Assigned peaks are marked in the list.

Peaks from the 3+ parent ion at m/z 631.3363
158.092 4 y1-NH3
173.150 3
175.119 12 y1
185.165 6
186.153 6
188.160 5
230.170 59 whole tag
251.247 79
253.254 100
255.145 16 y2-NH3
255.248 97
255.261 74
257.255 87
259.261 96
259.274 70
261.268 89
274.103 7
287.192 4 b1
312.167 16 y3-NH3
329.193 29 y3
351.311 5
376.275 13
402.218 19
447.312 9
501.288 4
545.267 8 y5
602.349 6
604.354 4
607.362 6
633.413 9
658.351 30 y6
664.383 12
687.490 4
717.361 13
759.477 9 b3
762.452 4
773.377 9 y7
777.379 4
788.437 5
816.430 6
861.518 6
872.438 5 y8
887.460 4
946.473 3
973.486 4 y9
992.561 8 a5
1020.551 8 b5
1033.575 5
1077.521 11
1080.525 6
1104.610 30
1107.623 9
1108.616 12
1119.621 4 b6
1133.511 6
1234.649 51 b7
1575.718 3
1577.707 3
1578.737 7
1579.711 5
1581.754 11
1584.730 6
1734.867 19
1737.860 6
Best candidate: [TMT6plex]-GK[TMT6plex]DC[Carbamidomethyl]TVDISEGPR - very likely, 95%
Molecular formula: C73[13C]8H136N20[15N]2O27S; Precursor error: -0.2 ppm; Matched intensity: 22%; Bonds covered: 9 of 12; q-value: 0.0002; Neutral mass: 1890.987 Da; Order not shown by the fragments: K2-D3, S9-E10, G11-P12

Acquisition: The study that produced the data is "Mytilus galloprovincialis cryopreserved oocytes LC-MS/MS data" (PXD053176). The sample originates from Mytilus galloprovincialis. Proteolysis: trypsin. The peptides were measured on LTQ Orbitrap Elite.